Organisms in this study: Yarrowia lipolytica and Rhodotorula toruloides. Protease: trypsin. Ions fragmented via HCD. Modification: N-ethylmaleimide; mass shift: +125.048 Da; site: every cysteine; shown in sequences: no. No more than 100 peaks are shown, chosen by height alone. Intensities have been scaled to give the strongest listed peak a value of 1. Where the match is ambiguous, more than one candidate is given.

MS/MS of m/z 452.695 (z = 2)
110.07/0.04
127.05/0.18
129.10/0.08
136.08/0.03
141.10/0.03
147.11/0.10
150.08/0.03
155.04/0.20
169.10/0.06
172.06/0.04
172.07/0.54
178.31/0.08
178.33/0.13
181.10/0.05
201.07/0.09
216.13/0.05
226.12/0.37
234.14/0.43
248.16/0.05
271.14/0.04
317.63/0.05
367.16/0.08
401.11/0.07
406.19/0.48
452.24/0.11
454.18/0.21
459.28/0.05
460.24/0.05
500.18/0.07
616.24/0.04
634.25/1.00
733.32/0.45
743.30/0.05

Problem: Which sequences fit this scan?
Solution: GNVCGDSK (prob. 99%)

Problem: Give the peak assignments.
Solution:
m/z 147.11: y1
m/z 234.14: y2
m/z 406.19: y4
m/z 634.25: y5
m/z 317.63: y5^2
m/z 733.32: y6
m/z 367.16: y6^2
m/z 172.07: b2
m/z 271.14: b3
m/z 129.10: y1-H2O
m/z 216.13: y2-H2O
m/z 616.24: y5-H2O
m/z 155.04: b2-NH3
m/z 401.11: internal CGD
m/z 500.18: internal VCGD

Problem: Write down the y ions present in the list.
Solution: y1, y2, y4, y5 and y6.

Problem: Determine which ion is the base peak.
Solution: The peak at m/z 634.25 belongs to y5, i.e. the last 5 residues (CGDSK), charge 1+.

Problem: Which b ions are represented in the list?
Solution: b2 and b3.